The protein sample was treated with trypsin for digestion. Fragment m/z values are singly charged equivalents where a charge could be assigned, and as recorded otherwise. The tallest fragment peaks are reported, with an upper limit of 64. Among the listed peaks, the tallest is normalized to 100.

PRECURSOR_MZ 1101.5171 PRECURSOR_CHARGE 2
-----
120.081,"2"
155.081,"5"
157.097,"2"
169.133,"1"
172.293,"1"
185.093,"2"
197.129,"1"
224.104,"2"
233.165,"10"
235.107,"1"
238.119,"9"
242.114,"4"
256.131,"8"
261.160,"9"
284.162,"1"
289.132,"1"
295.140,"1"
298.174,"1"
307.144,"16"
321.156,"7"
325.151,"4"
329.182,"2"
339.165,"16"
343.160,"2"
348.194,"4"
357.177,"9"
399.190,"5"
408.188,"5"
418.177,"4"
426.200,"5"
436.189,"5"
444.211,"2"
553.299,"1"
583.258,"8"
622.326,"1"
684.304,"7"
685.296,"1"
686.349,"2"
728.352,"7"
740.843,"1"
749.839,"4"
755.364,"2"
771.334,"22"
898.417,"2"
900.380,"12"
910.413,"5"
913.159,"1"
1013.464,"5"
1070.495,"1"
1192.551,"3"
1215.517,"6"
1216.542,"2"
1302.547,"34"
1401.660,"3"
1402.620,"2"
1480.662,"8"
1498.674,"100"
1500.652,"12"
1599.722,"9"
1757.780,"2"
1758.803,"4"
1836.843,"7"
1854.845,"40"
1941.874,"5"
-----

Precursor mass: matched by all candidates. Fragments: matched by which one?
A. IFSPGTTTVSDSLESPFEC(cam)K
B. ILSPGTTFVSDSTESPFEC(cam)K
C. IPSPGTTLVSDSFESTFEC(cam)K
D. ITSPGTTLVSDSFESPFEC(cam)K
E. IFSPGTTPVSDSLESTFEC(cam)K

E, i.e. IFSPGTTPVSDSLESTFEC(cam)K. Matched b and y fragment ions: 11 for A, 3 for B, 8 for C, 3 for D and 17 for E.

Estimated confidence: confident, 99%
Fragment assignments: 307.144 = y_2; 436.189 = y_3; 583.258 = y_4; 684.304 = y_5; 771.334 = y_6; 900.380 = y_7; 1013.464 = y_8; 1215.517 = y_10; 1302.547 = y_11; 1498.674 = y_13; 749.839 = y_13^2; 1599.722 = y_14; 1757.780 = y_16; 1854.845 = y_17; 1941.874 = y_18; 261.160 = b_2; 348.194 = b_3; 289.132 = y_2-H2O; 418.177 = y_3-H2O; 1480.662 = y_13-H2O; 740.843 = y_13-H2O^2; 1836.843 = y_17-H2O; 686.349 = b_7-H2O; 233.165 = a_2; 155.081 = internal PG; 157.097 = internal SP-CO; 169.133 = internal PV-CO; 185.093 = internal SP; 197.129 = internal PV; 224.104 = internal SPG-H2O; 235.107 = internal FS; 238.119 = internal PGT-H2O; 242.114 = internal SPG; 256.131 = internal PGT; 284.162 = internal PVS; 298.174 = internal TPV; 343.160 = internal SPGT; 357.177 = internal PGTT; 399.190 = internal PVSD; 553.299 = internal PGTTPV; 120.081 = imm. F